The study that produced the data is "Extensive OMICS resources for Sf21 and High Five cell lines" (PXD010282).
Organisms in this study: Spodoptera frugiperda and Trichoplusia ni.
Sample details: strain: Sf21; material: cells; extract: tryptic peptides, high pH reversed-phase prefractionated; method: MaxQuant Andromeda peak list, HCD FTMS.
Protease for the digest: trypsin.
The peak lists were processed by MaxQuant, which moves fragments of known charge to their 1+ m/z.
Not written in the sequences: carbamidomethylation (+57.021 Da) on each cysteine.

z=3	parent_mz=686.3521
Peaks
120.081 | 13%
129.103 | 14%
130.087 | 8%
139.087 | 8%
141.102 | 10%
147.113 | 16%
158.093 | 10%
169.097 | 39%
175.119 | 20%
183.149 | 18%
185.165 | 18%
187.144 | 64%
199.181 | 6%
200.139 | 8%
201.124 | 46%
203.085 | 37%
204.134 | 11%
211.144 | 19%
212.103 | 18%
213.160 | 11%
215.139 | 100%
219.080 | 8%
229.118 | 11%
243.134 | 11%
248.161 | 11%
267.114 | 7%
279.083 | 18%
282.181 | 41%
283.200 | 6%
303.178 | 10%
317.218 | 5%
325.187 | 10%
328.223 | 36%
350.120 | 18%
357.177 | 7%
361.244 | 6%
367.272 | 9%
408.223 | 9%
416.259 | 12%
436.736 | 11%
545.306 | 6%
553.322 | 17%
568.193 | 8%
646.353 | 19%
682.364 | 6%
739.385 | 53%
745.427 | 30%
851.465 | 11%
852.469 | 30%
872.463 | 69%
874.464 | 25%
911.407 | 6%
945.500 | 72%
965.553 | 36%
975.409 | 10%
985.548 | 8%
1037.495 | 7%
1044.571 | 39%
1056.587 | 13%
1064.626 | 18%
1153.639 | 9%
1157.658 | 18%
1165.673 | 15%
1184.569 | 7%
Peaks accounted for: 175.119 y(1) +R; 303.178 y(3) +GA; 416.259 y(4) +I; 553.322 y(5) +H; 682.364 y(6) +E; 739.385 y(7) +G; 852.469 y(8) +I; 965.553 y(9) +L; 1064.626 y(10) +V; 1165.673 y(11) +T; 745.427 y(14)^2 +PNL; 279.083 b(2) +MM(ox); 350.120 b(3) +A; 568.193 b(5) +M(ox)A; 158.093 y(1)-NH3; 975.409 b(9)-H2O; 325.187 PNL internal
Proposed peptides:
* MM(ox)AM(ox)APNLTVLIGEHIGAR: 0.60
* M(ox)MAM(ox)APNLTVLIGEHIGAR: 0.40